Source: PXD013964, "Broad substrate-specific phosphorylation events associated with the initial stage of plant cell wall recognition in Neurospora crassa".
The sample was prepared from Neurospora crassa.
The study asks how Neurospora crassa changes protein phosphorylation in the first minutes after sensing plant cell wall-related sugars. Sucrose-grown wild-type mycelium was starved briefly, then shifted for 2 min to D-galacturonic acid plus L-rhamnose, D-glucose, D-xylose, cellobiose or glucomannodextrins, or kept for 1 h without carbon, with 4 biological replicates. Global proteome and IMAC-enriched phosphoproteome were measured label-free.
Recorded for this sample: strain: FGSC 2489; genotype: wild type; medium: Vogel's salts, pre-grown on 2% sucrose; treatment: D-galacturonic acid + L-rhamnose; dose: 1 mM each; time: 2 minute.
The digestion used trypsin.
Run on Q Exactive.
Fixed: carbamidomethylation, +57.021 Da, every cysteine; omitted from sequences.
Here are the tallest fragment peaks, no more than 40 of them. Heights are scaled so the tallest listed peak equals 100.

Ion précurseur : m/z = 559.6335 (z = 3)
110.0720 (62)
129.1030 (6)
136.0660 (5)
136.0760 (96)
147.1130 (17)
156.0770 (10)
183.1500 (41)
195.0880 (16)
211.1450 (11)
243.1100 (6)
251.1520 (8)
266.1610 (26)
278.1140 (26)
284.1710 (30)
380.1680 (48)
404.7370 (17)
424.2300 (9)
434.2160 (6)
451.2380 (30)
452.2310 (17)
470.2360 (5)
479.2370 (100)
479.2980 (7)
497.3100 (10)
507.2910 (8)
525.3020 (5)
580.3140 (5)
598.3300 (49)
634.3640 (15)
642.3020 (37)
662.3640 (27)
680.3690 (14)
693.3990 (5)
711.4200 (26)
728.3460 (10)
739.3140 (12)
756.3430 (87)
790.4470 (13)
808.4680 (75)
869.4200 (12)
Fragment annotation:
mz,ion
147.1130,y(1)
284.1710,y(2)
598.3300,y(6)
711.4200,y(7)
808.4680,y(8)
404.7370,y(8)^2
195.0880,b(2)
380.1680,b(4)
479.2370,b(5)
642.3020,b(6)
756.3430,b(7)
869.4200,b(8)
129.1030,y(1)-H2O
266.1610,y(2)-H2O
693.3990,y(7)-H2O
739.3140,b(7)-NH3
451.2380,a(5)
728.3460,a(7)
183.1500,internal IP-CO
211.1450,internal IP
243.1100,internal GGQ
251.1520,internal LH
278.1140,internal YN
525.3020,internal PLGGSL
110.0720,imm H
136.0760,imm Y
Putative peptide: HGGQVYNIPLGGSLHK
Probability: 99%
Cleavages seen: 10 of 15
From protein: Proteasome subunit beta (pcb-1, Q7S0Q9)
Observed mass: 1675.879 Da
Residues whose order the peaks leave open: H1-G2, G3-Q4, G11-L14